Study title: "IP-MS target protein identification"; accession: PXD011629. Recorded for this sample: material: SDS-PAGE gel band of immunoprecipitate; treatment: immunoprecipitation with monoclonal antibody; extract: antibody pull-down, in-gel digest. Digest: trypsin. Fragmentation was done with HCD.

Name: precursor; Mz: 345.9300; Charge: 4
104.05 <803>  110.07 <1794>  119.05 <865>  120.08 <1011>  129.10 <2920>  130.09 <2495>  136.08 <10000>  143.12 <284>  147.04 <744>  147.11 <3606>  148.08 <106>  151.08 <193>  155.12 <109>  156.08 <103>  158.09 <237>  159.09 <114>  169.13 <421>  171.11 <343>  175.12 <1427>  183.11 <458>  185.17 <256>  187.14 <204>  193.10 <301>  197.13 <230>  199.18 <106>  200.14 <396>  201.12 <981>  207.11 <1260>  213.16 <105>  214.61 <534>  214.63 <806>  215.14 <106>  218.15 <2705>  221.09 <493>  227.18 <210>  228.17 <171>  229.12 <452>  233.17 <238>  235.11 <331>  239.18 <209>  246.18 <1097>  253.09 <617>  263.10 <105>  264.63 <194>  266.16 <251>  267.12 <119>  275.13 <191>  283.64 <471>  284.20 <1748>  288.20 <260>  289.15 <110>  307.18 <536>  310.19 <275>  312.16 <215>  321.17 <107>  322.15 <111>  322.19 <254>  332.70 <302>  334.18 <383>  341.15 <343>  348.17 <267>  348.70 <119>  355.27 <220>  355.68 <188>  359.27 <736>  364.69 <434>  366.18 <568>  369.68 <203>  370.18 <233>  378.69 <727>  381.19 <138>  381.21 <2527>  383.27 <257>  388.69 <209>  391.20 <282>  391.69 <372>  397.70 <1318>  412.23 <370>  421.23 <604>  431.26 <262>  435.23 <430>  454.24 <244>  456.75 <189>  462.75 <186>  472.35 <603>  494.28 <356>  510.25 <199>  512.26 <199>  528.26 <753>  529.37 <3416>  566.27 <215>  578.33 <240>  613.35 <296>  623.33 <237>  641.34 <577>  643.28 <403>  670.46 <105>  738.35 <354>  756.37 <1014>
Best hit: LDHKFDLMYAK (prob. 80%); IDHKFDLMYAK (prob. 20%)
Leucine and isoleucine cannot be told apart here.
Measured neutral mass: 1379.691 Da
Marked peaks for the first candidate: [(147.11, "y1"), (218.15, "y2"), (381.21, "y3"), (512.26, "y4"), (229.12, "b2"), (366.18, "b3"), (494.28, "b4"), (641.34, "b5"), (321.17, "b5²⁺"), (756.37, "b6"), (378.69, "b6²⁺"), (435.23, "b7²⁺"), (129.10, "y1-H2O"), (130.09, "y1-NH3"), (200.14, "y2-H2O"), (348.17, "b3-H2O"), (623.33, "b5-H2O"), (738.35, "b6-H2O"), (369.68, "b6-H2O²⁺"), (201.12, "a2"), (613.35, "a5"), (207.11, "YA-CO internal"), (235.11, "YA internal"), (253.09, "DH internal"), (263.10, "FD internal"), (266.16, "HK internal"), (381.19, "DHK internal"), (391.20, "KFD internal"), (528.26, "DHKF internal"), (104.05, "Imm-M"), (110.07, "Imm-H"), (120.08, "Imm-F"), (136.08, "Imm-Y")]